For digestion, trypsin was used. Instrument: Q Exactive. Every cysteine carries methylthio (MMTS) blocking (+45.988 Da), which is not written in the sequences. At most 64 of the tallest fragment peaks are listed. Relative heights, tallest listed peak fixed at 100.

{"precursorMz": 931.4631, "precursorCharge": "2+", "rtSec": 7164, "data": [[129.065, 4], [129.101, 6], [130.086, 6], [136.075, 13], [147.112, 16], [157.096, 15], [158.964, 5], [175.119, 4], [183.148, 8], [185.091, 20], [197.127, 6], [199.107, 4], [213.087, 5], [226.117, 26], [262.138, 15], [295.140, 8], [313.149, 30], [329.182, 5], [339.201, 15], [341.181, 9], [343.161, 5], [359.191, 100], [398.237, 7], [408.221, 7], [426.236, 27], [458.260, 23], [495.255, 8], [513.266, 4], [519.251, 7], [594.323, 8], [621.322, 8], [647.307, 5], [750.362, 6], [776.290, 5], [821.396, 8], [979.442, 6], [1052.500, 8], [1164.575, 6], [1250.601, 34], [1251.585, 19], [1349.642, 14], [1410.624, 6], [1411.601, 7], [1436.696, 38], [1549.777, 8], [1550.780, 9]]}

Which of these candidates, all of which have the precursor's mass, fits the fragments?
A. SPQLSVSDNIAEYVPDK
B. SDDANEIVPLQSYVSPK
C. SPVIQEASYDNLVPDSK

Answer A: SPQLSVSDNIAEYVPDK. Matches (b and y ions) = 15 for A, 1 for B and 2 for C.

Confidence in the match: 99%
Identified fragments:
359.191,y_3
1436.696,y_13
1250.601,y_11
313.149,b_3
426.236,b_4
226.117,internal PQ
458.260,y_4
185.091,b_2
147.112,y_1
157.096,a_2
262.138,y_2
339.201,internal PQL
1349.642,y_12
136.075,imm(Y)
341.181,y_3-H2O
1550.780,y_14 isotope
594.323,b_6-H2O
295.140,b_3-H2O
495.255,b_5-H2O
621.322,y_5
821.396,y_7
1549.777,y_14
408.221,b_4-H2O
398.237,a_4
197.127,internal VP
129.101,y_1-H2O
130.086,y_1-NH3
750.362,y_6
329.182,internal QLS
343.161,internal DNI
213.087,internal PD
513.266,b_5